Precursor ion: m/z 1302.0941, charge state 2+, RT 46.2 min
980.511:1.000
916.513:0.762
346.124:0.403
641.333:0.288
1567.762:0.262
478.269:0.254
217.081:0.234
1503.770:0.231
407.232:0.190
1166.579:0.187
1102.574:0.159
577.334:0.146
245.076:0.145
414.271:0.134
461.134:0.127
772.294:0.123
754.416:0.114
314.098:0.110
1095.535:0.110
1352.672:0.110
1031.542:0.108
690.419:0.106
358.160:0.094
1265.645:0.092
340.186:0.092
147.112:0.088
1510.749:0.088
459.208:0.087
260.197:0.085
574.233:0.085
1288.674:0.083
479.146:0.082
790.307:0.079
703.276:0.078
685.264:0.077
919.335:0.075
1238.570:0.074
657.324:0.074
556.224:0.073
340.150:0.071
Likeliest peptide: TDEIDESM[+15.9949]VGGTSVADPELYAM[+15.9949]LK [99%]
Calculated monoisotopic mass: 2602.1666 Da; Bonds covered: 19 of 23; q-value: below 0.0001; Order not shown by the fragments: T1-D2, M8-V9, G11-T12, P17-E18
Labelled peaks:
980.511:1.000 = y8
916.513:0.762 = y8-CH4SO
346.124:0.403 = b3
641.333:0.288 = y5
1567.762:0.262 = y15
478.269:0.254 = y4
217.081:0.234 = b2
1503.770:0.231 = y15-CH4SO
407.232:0.190 = y3
1166.579:0.187 = y10
1102.574:0.159 = y10-CH4SO
577.334:0.146 = y5-CH4SO
245.076:0.145 = internal DE
414.271:0.134 = y4-CH4SO
461.134:0.127 = none
772.294:0.123 = b7-H2O
754.416:0.114 = y6
314.098:0.110 = none
1095.535:0.110 = y9
1352.672:0.110 = y12
1031.542:0.108 = y9-CH4SO
690.419:0.106 = y6-CH4SO
358.160:0.094 = internal DEI
1265.645:0.092 = y11
340.186:0.092 = internal PEL
147.112:0.088 = y1
1510.749:0.088 = y14
459.208:0.087 = b4
260.197:0.085 = y2
574.233:0.085 = b5
1288.674:0.083 = y12-CH4SO
479.146:0.082 = internal DESM[+15.9949]
790.307:0.079 = b7
703.276:0.078 = b6
685.264:0.077 = b6-H2O
919.335:0.075 = b8-H2O
1238.570:0.074 = none
657.324:0.074 = none
556.224:0.073 = b5-H2O
340.150:0.071 = internal DEI-H2O

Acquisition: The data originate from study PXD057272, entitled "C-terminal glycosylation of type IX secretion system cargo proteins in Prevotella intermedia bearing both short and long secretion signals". The sample under study is from Prevotella intermedia ATCC 25611 = DSM 20706. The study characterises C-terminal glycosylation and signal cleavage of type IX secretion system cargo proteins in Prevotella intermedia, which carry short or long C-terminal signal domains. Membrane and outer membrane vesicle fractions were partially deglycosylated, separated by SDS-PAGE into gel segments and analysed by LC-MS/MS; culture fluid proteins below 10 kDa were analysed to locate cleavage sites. The sample: strain: ATCC 25611; medium: brain-heart infusion and tryptic soy broth with hemin, vitamin K and cysteine; time: 24 h growth. The protease here was trypsin. Mass spectrometer used: Orbitrap Fusion Lumos.